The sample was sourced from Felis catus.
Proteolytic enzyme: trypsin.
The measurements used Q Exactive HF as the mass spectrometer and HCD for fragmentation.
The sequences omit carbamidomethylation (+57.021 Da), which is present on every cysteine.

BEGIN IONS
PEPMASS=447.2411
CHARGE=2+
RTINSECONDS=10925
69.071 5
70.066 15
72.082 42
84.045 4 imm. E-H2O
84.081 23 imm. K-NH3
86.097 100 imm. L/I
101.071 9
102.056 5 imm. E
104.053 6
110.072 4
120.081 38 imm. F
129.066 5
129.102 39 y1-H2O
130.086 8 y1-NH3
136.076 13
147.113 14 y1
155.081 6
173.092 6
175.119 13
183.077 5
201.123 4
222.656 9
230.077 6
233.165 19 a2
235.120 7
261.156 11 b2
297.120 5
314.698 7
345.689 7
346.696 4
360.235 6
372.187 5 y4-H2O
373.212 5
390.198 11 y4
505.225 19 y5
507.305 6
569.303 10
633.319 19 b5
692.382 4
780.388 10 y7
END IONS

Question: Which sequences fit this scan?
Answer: IFKDEGGK
Estimated probability: 0.99

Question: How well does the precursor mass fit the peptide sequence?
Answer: Theory gives m/z 447.2400; the error is then +2.5 ppm.

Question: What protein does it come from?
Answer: ADP/ATP translocase (A0ABI7VYA8), residues 353 to 360 (not unique: other genes encoding it, 1).

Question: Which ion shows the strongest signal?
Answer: m/z 86.097 = imm. L/I; the immonium ion of leucine or isoleucine.